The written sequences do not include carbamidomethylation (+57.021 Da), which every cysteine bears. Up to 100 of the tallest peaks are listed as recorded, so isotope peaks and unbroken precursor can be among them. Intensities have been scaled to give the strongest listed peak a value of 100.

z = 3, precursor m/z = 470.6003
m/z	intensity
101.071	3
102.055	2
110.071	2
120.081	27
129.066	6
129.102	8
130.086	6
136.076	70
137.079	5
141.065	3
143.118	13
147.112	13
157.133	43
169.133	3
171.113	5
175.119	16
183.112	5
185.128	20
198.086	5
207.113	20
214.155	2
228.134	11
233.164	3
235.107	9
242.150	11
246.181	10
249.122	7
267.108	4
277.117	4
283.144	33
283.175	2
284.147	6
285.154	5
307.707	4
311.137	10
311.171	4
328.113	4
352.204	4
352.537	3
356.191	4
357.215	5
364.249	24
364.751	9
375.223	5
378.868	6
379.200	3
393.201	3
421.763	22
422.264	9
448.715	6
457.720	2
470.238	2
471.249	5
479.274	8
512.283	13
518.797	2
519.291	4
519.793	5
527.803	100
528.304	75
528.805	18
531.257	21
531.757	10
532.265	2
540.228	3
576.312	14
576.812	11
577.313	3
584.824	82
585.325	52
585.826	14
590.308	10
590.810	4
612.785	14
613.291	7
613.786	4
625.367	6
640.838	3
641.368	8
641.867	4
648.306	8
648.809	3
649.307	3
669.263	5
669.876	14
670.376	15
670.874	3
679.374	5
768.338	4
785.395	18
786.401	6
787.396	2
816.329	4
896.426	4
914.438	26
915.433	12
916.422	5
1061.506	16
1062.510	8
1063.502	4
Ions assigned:
101.071 → a2
129.066 → b2
175.119 → y1
214.155 → a3
242.150 → b3
285.154 → internal-GIN
307.707 → y5^2
328.113 → internal-PDD
356.191 → b4
364.249 → y6^2
364.751 → y6^2 isotope
421.763 → y7^2
422.264 → y7^2 isotope
479.274 → y8^2
518.797 → y9-H2O^2
519.291 → y9-NH3^2
519.793 → y9-NH3^2 isotope
527.803 → y9^2
528.304 → y9^2 isotope
528.805 → y9^2 2nd isotope
576.312 → y10-NH3^2
576.812 → y10-NH3^2 isotope
577.313 → y10-NH3^2 2nd isotope
584.824 → y10^2
585.325 → y10^2 isotope
585.826 → y10^2 2nd isotope
641.368 → y11^2
641.867 → y11^2 isotope
669.876 → y12^2
670.376 → y12^2 isotope
670.874 → y12^2 2nd isotope
Hits:
#1 AGINPDDLAVIRR, 0.99
Elemental formula: C60H104N20O19
Calculated mass: 1408.7787 Da
Neutral mass: 1408.779 Da

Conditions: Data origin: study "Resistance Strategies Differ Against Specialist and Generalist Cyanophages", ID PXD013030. Experimental condition: organism: Synechococcus; treatment: cyanophage infection. enzyme=trypsin. Spectra were recorded on Q Exactive using HCD fragmentation.